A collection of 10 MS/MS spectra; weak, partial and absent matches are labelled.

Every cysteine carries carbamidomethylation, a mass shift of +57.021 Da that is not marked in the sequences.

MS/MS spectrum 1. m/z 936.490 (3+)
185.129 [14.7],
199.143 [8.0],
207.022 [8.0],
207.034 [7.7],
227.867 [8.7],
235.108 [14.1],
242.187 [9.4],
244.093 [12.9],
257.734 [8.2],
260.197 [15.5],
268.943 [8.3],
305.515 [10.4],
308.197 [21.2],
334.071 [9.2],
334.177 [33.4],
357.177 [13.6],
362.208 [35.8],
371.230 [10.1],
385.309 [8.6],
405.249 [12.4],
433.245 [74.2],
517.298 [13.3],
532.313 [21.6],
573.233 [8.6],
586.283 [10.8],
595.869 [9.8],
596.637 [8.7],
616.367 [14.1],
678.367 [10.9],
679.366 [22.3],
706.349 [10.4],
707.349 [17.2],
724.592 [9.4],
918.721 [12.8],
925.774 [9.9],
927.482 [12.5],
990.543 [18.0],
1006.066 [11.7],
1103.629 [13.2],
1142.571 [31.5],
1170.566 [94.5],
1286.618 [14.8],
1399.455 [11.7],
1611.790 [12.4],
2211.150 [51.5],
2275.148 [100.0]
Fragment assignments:
y(2) +IK 260.197
y(4) +QE 517.298
y(5) +V 616.367
y(9) 990.543
y(10) +I 1103.629
b(2) +VV 199.143
b(3) +Y 362.208
b(4) +A 433.245
b(5) +V 532.313
y(2)-H2O 242.187
y(3)-H2O 371.230
y(14)-NH3 1611.790
a(4) 405.249
internal PPI 308.197
internal VYA 334.177
internal VQE 357.177
Call: VVYAVPPIPDQSQYM(ox)ISSSIVQEIK, 90%
Intensity explained: 36%; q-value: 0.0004; Protein: COPII coat assembly protein SEC16 (SEC16, P48415); Location: 1004-1028; Stretches of unproven order: P6-M15, S17-I20, Q22-E23, I24-K25

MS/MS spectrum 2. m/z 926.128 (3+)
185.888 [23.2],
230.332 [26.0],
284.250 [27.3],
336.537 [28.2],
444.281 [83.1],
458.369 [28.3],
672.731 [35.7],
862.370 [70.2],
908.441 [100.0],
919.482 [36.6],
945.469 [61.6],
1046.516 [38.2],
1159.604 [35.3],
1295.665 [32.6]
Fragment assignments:
y(4) 444.281
y(9) 945.469
y(10) +T 1046.516
y(11) +L 1159.604
Call: DDPTGLQMLYQLLELTSNGNEPSIK, 60%

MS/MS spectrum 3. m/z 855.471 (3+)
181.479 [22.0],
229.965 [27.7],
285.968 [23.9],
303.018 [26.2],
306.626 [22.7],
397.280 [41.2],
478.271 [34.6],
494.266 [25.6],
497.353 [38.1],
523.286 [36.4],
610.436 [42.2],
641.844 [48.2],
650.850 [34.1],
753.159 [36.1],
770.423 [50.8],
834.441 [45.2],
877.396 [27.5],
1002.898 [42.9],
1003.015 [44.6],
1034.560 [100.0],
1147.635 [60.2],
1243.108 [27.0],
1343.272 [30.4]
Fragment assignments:
y(4) 478.271
y(7) +DQI 834.441
y(9) +SI 1034.560
y(10) +L 1147.635
b(10) 2+ 523.286
b(13)-H2O 2+ 650.850
Call: KFAINVATEAATTVLSIDQIIM(ox)AK, 60%

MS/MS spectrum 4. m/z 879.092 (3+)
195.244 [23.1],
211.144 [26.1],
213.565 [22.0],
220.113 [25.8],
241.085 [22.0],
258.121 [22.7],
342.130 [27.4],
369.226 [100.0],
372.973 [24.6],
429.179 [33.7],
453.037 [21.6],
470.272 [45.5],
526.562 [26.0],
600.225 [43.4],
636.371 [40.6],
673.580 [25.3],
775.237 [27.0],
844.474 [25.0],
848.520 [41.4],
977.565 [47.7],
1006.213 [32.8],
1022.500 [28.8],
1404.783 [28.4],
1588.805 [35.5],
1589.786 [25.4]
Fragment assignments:
y(5) 636.371
y(7) +IV 848.520
y(8) +E 977.565
b(6) 600.225
Call: (pyro)-QASSNEEEDLSDKLEEIVFTQLK, 60%

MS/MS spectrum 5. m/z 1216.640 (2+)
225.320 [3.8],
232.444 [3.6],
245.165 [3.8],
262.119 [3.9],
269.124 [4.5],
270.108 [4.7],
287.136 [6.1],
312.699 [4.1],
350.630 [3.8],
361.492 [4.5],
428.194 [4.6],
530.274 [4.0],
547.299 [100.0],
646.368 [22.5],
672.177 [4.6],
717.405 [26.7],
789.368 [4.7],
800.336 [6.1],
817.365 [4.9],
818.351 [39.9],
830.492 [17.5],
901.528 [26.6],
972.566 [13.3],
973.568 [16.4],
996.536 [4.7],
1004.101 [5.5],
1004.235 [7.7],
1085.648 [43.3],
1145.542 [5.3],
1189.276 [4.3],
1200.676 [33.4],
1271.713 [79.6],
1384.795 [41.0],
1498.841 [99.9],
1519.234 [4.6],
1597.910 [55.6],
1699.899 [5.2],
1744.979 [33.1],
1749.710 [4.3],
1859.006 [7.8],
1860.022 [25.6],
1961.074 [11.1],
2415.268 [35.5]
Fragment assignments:
y(5) 547.299
y(6) +V 646.368
y(7) +A 717.405
y(8) +L 830.492
y(9) +A 901.528
y(10) +A 972.566
y(11) +L 1085.648
y(12) +D 1200.676
y(13) +A 1271.713
y(14) +L 1384.795
y(15) +N 1498.841
y(16) +V 1597.910
y(17) +F 1744.979
y(18) +N 1859.006
b(3) +QGT 287.136
y(5)-NH3 530.274
b(3)-H2O 269.124
b(3)-NH3 270.108
b(7)-H2O 817.365
b(7)-NH3 818.351
internal NF 262.119
Call: QGTWTNFVNLADLAALAVPAGFR, 99%
Intensity explained: 79%; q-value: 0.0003; Protein: Urea amidolyase (DUR1,2, P32528); Location: 406-428; Stretches of unproven order: Q1-T3, W4-T5, P19-R23

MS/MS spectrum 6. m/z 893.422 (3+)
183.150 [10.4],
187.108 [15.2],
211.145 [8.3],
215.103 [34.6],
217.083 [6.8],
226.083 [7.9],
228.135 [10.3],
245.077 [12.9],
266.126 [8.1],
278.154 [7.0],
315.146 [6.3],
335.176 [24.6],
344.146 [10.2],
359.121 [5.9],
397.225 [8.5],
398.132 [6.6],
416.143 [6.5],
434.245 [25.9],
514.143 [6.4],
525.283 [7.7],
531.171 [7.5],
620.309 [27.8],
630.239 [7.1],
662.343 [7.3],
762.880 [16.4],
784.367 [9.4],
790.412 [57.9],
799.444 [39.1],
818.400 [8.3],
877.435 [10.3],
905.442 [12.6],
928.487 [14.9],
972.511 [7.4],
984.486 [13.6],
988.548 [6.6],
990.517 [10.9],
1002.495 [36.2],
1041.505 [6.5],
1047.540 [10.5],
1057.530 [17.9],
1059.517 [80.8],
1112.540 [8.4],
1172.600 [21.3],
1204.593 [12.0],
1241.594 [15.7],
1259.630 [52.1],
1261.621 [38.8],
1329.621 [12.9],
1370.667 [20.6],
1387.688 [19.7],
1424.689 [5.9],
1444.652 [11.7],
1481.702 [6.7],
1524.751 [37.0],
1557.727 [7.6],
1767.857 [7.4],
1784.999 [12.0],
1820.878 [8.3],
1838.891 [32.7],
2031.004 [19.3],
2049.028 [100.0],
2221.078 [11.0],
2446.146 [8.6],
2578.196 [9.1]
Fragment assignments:
y(2) +MK 278.154
y(3) +G 335.176
y(4) +V 434.245
y(6) +GE 620.309
y(8) +GL 790.412
y(9) +D 905.442
y(10) +P 1002.495
y(11) +G 1059.517
y(12) +L 1172.600
y(13) +S 1259.630
y(14) +Q 1387.688
y(15) +H 1524.751
y(15) 2+ 762.880
y(17) +WQ 1838.891
y(19) +PI 2049.028
y(21) +GD 2221.078
b(2) +VD 215.103
b(3) +E 344.146
b(6) +NGD 630.239
y(10)-H2O 984.486
y(11)-H2O 1041.505
y(14)-NH3 1370.667
y(16)-NH3 2+ 818.400
y(17)-H2O 1820.878
y(19)-H2O 2031.004
y(23)-H2O 2446.146
a(2) 187.108
internal PI-CO 183.150
internal PI 211.145
internal DE-CO 217.083
internal GLG 228.135
internal DE 245.077
internal QH 266.126
internal WQ 315.146
internal DEN 359.121
internal PIW 397.225
internal DENG 416.143
internal PIWQ 525.283
internal PIWQH 662.343
Call: VDENGDPIWQHQSLGPDGLGEVGMK, 99%
Intensity explained: 73%; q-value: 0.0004; Protein: DNA-directed RNA polymerase III subunit RPC2 (RET1, P22276); Location: 811-835; Stretches of unproven order: V1-D2, G5-D6, P7-I8, W9-Q10, G18-L19, G20-E21, M24-K25

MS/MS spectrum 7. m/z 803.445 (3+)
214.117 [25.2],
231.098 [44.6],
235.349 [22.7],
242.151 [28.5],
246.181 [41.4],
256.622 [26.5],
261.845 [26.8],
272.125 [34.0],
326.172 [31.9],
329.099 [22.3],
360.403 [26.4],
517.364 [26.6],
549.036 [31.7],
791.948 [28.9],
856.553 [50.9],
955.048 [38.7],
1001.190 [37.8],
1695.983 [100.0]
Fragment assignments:
y(2) +VK 246.181
y(8) 856.553
y(14) 2+ 791.948
y(15) +I 1695.983
y(17) 2+ +NV 955.048
a(2) 231.098
internal NV 214.117
internal LQ 242.151
internal EAA 272.125
Call: EELQNVISNQFIHLLEAAIVK, 90%
Intensity explained: 61%; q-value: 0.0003; Protein: DNA-directed RNA polymerase I subunit RPA190 (RPA190, P10964); Location: 1311-1331; Stretches of unproven order: E1-Q4, N5-V6, S8-H13, L14-I19, V20-K21

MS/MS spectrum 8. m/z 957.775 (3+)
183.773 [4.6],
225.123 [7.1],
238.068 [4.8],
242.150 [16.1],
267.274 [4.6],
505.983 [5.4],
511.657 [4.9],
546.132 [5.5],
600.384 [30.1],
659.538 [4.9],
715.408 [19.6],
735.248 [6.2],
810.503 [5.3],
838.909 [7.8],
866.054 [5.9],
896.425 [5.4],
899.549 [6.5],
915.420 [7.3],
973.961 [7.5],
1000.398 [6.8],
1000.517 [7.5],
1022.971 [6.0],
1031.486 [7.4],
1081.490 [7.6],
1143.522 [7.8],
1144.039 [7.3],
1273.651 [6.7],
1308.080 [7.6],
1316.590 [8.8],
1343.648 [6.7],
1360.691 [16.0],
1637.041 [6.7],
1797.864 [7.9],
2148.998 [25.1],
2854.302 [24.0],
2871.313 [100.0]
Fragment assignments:
y(5) 600.384
y(6) +D 715.408
y(11) 1273.651
y(12) +S 1360.691
y(18) 2+ 973.961
b(2) +LQ 242.150
b(10) 1081.490
y(12)-NH3 1343.648
b(2)-NH3 225.123
parent 2871.313
Call: LQEESHSNGVDNSNSNSDNKDSIRPK, 90%
Intensity explained: 52%; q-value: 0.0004; Protein: DNA-binding protein RAP1 (RAP1, P11938); Location: 221-246; Stretches of unproven order: L1-Q2, E3-N8, G9-V10, D11-N14, N16-K20, S22-K26

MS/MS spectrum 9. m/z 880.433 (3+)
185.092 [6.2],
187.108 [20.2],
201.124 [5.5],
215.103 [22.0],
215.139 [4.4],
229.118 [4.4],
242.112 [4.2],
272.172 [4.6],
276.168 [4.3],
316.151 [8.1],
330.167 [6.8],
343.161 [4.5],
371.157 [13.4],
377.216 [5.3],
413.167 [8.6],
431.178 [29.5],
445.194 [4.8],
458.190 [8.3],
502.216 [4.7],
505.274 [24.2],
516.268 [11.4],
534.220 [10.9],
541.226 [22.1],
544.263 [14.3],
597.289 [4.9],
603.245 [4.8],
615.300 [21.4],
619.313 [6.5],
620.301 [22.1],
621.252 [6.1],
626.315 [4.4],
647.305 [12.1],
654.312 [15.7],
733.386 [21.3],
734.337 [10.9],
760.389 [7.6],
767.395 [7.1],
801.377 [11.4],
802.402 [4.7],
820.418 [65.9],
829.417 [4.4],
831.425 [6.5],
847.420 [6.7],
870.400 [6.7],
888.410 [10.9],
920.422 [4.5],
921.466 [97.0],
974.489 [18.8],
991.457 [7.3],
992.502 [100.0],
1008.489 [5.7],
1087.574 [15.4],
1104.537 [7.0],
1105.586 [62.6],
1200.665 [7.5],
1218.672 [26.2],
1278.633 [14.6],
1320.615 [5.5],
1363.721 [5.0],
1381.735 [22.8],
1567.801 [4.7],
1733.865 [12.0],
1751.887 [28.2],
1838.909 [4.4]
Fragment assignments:
y(2) +TR 276.168
y(3) +T 377.216
y(4) +Q 505.274
y(5) +D 620.301
y(6) +L 733.386
y(7) +S 820.418
y(8) +T 921.466
y(9) +A 992.502
y(10) +L 1105.586
y(11) +L 1218.672
y(12) +Y 1381.735
y(14) +GE 1567.801
y(16) +PS 1751.887
y(17) +S 1838.909
b(2) +DV 215.103
b(3) +T 316.151
b(4) +D 431.178
b(5) +I 544.263
b(6) +A 615.300
b(7) +W 801.377
b(8) +S 888.410
y(7)-H2O 802.402
y(9)-H2O 974.489
y(10)-H2O 1087.574
y(11)-H2O 1200.665
y(12)-H2O 1363.721
y(16)-H2O 1733.865
b(4)-H2O 413.167
b(6)-H2O 597.289
b(8)-H2O 870.400
a(2) 187.108
a(5) 516.268
internal SP 185.092
internal VT 201.124
internal DI 229.118
internal PSG 242.112
internal TDI 330.167
internal PSGE 371.157
internal PSGEY 534.220
internal PSGEYL 647.305
Call: DVTDIAWSPSGEYLLATSLDQTTR, 99%
Intensity explained: 81%; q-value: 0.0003; Protein: Elongator complex protein 2 (ELP2, P42935); Location: 387-410; Stretches of unproven order: D1-V2, P9-S10, G11-E12, T23-R24

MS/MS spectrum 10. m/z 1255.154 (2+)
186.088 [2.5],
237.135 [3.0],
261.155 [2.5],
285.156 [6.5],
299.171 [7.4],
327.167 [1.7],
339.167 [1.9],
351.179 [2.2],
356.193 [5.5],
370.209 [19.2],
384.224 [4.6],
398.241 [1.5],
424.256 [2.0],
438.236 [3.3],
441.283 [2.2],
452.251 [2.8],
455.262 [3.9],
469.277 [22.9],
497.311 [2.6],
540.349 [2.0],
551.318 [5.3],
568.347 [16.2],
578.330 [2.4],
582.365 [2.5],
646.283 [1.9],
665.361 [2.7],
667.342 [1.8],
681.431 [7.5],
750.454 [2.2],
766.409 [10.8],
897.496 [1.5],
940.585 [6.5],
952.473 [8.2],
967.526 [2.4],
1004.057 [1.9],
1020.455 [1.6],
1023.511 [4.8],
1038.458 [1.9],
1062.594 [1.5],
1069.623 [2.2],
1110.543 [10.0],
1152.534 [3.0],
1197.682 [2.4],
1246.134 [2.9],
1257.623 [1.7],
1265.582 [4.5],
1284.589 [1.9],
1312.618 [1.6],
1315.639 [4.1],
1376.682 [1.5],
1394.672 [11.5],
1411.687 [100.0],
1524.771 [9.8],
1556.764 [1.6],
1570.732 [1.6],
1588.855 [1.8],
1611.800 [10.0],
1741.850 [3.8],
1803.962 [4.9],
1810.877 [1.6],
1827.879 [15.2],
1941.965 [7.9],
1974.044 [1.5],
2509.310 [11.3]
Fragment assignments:
y(2) +NK 261.155
y(5) +GFL 578.330
y(6) +S 665.361
y(7) +T 766.409
y(9) +GE 952.473
y(10) +A 1023.511
y(11) +S 1110.543
y(14) +PGF 1411.687
y(15) +L 1524.771
y(16) +S 1611.800
y(18) +SE 1827.879
b(3) +AIN 299.171
b(4) +A 370.209
b(5) +V 469.277
b(6) +V 568.347
b(7) +I 681.431
b(9) +SE 897.496
b(5)-NH3 452.251
b(6)-NH3 551.318
b(8)-H2O 750.454
a(5) 441.283
a(6) 540.349
parent-NH3 2+ 1246.134
internal NA 186.088
internal NAV 285.156
internal NAVV 384.224
internal INAV 398.241
Call: AINAVVISESLPGFSAGETSGFLNK as its M+1 isotope, 90%
Intensity explained: 71%; Stretches of unproven order: A1-N3, S8-E9, P12-F14, G17-E18, G21-L23, N24-K25

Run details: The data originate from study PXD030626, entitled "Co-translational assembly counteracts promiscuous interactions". The sample originates from Saccharomyces cerevisiae. The peptides result from digestion with trypsin. Measurements were performed with Orbitrap Fusion Lumos as the instrument. Fragment m/z values are singly charged equivalents where a charge could be assigned, and as recorded otherwise.